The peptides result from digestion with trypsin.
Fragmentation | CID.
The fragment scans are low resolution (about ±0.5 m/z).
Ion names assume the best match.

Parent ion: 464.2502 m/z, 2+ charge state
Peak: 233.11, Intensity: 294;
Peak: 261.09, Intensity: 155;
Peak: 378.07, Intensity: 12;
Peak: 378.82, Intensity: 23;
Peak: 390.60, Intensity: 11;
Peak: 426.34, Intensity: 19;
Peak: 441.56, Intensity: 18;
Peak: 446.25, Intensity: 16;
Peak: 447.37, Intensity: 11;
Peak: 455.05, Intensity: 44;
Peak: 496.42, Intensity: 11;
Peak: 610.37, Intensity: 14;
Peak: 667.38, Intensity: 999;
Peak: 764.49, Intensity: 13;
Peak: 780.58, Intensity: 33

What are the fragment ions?
- 667.38: y6
- 780.58: y7 +I
- 261.09: b2 +FI
- 233.11: a2
- 455.05: precursor-H2O²⁺

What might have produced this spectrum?
1) FIGNSYVK (0.99)

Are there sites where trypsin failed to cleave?
Zero missed sites.

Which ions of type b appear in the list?
b2.

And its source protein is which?
Bifunctional autolysin (atl, P0C5Z8), residues 1193 to 1200 (other genes whose proteins hold it: 15).

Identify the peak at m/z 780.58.
The ion y7 gives the peak at m/z 780.58; it corresponds to the last 7 residues (IGNSYVK), charge 1+.